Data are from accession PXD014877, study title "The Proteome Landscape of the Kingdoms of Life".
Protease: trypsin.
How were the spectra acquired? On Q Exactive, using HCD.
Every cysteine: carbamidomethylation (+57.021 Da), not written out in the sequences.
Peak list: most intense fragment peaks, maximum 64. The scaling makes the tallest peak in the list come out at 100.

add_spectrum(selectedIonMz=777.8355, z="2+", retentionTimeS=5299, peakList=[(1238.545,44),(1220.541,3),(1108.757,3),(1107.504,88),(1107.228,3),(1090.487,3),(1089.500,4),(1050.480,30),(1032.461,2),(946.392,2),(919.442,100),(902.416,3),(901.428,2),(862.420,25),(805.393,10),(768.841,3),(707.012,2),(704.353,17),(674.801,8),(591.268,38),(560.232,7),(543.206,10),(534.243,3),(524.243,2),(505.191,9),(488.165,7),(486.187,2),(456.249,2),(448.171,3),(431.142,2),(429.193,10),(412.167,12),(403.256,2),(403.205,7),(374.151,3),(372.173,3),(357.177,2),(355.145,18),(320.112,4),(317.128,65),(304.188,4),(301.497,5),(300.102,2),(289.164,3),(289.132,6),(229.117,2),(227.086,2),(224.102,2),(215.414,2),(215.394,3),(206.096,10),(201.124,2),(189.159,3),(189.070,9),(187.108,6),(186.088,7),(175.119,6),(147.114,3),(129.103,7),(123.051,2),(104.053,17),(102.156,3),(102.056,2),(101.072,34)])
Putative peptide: MGQMGMGGTIGMNNR
P(correct): 99%
Could also be: none
Modifications: none
Calculated monoisotopic mass: 1553.6571 Da
Precursor error: -0.4 ppm
Matched intensity: 80%
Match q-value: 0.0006
Fragment ions: {"919.442": "y9", "1107.504": "y11", "317.128": "b3", "1238.545": "y12", "591.268": "y5", "101.072": "immonium Q", "1050.480": "y10", "862.420": "y8", "104.053": "immonium M", "704.353": "y6", "805.393": "y7", "189.070": "b2", "505.191": "b5", "674.801": "y13-H2O²⁺", "186.088": "int GQ", "488.165": "b5-NH3", "403.205": "y3", "289.132": "a3", "175.119": "y1", "320.112": "int MGM", "1089.500": "y11-H2O", "374.151": "int GQMG", "534.243": "y4", "448.171": "b4", "1090.487": "y11-NH3", "289.164": "y2", "902.416": "y9-NH3", "1220.541": "y12-H2O", "901.428": "y9-H2O", "431.142": "b4-NH3", "300.102": "b3-NH3", "946.392": "b10-H2O"}